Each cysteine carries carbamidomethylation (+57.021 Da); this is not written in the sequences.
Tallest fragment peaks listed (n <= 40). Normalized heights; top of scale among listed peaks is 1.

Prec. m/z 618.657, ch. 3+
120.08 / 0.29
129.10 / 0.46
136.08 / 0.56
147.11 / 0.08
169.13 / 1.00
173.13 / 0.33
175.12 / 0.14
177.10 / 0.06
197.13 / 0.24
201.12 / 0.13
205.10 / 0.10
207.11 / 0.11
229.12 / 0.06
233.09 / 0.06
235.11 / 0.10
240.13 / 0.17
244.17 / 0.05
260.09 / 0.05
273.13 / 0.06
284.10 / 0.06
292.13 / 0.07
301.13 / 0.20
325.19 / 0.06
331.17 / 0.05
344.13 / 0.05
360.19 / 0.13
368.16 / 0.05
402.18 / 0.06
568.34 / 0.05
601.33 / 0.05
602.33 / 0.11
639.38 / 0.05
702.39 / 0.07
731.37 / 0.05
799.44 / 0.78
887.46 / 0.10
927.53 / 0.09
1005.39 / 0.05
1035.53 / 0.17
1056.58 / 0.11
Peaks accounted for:
m/z 175.12: y1
m/z 702.39: y6
m/z 799.44: y7
m/z 927.53: y8
m/z 1056.58: y9
m/z 602.33: y10^2
m/z 197.13: b2
m/z 360.19: b3
m/z 169.13: a2
m/z 177.10: internal GF-CO
m/z 205.10: internal GF
m/z 207.11: internal YA-CO
m/z 235.11: internal YA
m/z 292.13: internal AYG
m/z 368.16: internal YGF
m/z 120.08: Imm-F
m/z 136.08: Imm-Y
ID: (+26)-GIYAYGFEKPSAIQQR
P(correct): 0.85
Close rivals: something else [0.15]
Modified residues: an acetaldehyde adduct on the N-terminus
Share of listed intensity explained: 62%
Bond coverage: 8 of 15
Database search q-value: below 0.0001
Precursor neutral mass: 1852.949 Da
Order not fixed by the main ion series: G1-I2, A4-G6, S11-Q15

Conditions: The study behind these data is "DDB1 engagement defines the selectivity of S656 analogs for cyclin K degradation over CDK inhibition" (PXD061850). Sample source (organism): Homo sapiens. The sample: strain: OCI-AML5; material: cells. Digestion protease: trypsin. Setup: Q Exactive HF, HCD.